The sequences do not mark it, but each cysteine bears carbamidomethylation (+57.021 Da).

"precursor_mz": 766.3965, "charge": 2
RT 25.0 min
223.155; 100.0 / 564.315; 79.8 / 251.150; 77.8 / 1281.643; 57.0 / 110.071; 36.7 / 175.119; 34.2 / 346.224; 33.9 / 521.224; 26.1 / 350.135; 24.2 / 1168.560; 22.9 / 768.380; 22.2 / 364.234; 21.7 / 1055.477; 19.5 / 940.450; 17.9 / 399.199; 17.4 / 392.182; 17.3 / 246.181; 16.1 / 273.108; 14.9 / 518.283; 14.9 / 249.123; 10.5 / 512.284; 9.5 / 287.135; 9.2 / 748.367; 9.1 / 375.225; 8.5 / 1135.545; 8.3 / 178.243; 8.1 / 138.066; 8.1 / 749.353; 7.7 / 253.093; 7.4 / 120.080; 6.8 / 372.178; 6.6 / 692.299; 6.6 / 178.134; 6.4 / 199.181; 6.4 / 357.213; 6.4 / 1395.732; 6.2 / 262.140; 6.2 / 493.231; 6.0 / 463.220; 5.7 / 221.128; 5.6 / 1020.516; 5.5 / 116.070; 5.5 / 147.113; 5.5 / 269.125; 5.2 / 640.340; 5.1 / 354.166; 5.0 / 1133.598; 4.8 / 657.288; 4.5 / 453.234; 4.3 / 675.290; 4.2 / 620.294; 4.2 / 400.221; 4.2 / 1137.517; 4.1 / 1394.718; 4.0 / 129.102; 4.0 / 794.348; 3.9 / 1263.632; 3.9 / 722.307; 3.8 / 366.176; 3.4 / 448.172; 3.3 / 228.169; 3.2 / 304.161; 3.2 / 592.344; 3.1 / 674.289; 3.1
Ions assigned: y1 at 147.113; y2 at 262.140; y3 at 399.199; y4 at 512.284; y5 at 640.340; y8 at 940.450; y9 at 1055.477; y10 at 1168.560; y11 at 1281.643; y12 at 1394.718; b2 at 251.150; b3 at 364.234; b5 at 592.344; b9 at 1020.516; b10 at 1133.598; y1-H2O at 129.102; y11-H2O at 1263.632; b3-H2O at 346.224; a2 at 223.155; int(HD) at 253.093; int(LHD) at 366.176; imm(H) at 110.071; y12 iso1 at 1395.732
Suggested sequence: HIIIDGNEQLHDK
Certainty: 99%
Could also be: none found
Modifications: none; Elemental formula: C66H106N20O22; Calculated mass: 1530.7791 Da; Precursor error: -0.4 ppm; Bond coverage: 10 of 12; Stretches of unproven order: G6-E8

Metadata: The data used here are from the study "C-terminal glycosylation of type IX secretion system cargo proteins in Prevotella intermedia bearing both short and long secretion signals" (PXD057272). Taxon: Prevotella intermedia ATCC 25611 = DSM 20706. Conditions of this sample: strain: ATCC 25611; medium: brain-heart infusion and tryptic soy broth with hemin, vitamin K and cysteine; time: 24 h growth. Cleaved with trypsin. Data were collected on Orbitrap Fusion Lumos.